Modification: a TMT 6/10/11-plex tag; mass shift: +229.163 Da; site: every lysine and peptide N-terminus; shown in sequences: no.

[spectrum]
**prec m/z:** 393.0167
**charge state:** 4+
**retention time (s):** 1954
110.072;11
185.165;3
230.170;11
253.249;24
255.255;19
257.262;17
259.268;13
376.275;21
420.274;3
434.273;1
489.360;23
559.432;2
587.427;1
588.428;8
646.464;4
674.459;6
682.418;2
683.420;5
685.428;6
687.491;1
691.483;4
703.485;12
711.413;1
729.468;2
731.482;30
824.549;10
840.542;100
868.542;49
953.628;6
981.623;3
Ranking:
1. KSGHIVIK, probability 99%
Precursor error: -0.3 ppm
Explained intensity: 72%
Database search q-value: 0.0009
Organism: Pisum sativum
Neutral mass: 1568.038 Da
Order not fixed by the main ion series: none
Assignments:
imm H: 110.072
whole tag: 230.170
y1: 376.275
y2: 489.360
a1: 559.432
b1: 587.427
y3: 588.428
a2: 646.464
b2: 674.459
a3: 703.485
b3: 731.482
a4: 840.542
b4: 868.542
a5: 953.628
b5: 981.623

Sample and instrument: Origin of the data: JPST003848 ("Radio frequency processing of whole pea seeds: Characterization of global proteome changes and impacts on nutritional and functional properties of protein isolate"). The sample was prepared from Lathyrus oleraceus subsp. oleraceus. Protein digestion was performed with trypsin. Analysis was carried out on Q Exactive.